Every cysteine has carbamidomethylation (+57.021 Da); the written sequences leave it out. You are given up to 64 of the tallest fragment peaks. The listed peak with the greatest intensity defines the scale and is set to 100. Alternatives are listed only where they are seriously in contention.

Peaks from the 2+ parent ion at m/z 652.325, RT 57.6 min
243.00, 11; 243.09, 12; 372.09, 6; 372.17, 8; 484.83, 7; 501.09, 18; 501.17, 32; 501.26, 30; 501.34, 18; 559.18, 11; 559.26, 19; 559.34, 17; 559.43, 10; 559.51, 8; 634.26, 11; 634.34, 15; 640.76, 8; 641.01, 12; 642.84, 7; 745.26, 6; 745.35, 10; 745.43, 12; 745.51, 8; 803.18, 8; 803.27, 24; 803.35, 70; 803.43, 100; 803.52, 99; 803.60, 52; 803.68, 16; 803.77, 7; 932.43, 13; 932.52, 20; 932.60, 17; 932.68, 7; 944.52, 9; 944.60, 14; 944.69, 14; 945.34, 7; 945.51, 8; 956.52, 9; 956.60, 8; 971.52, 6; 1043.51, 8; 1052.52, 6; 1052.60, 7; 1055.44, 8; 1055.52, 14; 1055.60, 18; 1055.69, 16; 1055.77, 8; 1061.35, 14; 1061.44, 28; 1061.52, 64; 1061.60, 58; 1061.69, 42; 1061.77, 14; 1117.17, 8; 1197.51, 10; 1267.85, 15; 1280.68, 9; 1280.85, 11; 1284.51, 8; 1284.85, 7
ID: LEEEPFPESVK - 99%
Elemental formula: C59H90N12O21 | Monoisotopic mass: 1302.6343 Da | Matched intensity: 24% | Cleavages seen: 5 of 10 | Protein: Lon protease (lon, Q6MTF4) | Observed mass: 1302.635 Da | Residues whose order the peaks leave open: L1-E2, P5-F6, P7-E8, S9-K11
Peak annotations:
243.09 → b2
372.17 → b3
501.17 → b4
559.26 → y5
745.43 → b6
803.43 → y7
932.52 → y8
971.52 → b8
1043.51 → y9-H2O
1061.52 → y9

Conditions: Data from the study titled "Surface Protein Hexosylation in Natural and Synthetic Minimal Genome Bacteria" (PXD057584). Species listed for the study: Mycoplasmoides genitalium G37 and Mycoplasma mycoides subsp. capri str. GM12. Experimental condition: strain: JCVI-Syn3A; material: membrane-enriched cell fraction; genotype: synthetic minimal genome; medium: SP4 medium with 3 mg/mL maltose; time: stationary phase; extract: trypsin/Lys-C digest, C18 cleanup. Enzyme: trypsin. Instrument for these spectra: LTQ Orbitrap Velos Pro. Fragment m/z values are accurate only to about 0.5.